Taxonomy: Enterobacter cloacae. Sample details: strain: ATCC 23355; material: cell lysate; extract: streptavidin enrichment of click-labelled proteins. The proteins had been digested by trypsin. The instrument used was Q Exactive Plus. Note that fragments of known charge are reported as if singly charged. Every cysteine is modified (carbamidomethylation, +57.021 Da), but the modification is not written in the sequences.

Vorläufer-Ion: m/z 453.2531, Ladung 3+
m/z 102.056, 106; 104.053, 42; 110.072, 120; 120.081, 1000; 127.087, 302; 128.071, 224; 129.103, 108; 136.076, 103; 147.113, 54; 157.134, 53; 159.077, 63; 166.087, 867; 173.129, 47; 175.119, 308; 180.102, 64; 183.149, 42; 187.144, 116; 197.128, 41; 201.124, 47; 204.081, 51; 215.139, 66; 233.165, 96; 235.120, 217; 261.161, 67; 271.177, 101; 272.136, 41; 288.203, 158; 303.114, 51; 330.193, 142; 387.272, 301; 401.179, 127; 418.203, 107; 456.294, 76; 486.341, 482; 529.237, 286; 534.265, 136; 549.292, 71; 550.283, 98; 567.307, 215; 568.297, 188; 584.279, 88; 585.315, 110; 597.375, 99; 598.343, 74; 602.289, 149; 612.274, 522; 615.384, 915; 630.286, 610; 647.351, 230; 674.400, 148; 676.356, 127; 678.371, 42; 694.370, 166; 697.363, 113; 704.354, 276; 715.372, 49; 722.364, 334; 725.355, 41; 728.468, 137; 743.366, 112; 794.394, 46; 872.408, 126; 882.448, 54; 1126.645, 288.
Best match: RDEQTLEVVLR
Conf.: 0.99
Next best: nothing close
Mods: none | Monoisotopic mass: 1356.7361 Da | Error: +1.0 ppm | Explained intensity: 40% | Backbone bonds with an ion: 9 of 10 | Measured neutral mass: 1356.737 Da | Order not shown by the fragments: R1-D2
Identified fragments: 102.056 imm(E); 175.119 y1; 271.177 y2-NH3; 272.136 b2; 288.203 y2; 387.272 y3; 401.179 b3; 486.341 y4; 529.237 b4; 597.375 y5-H2O; 602.289 a5; 612.274 b5-H2O; 615.384 y5; 630.286 b5; 715.372 a6; 725.355 b6-H2O; 728.468 y6; 743.366 b6; 872.408 b7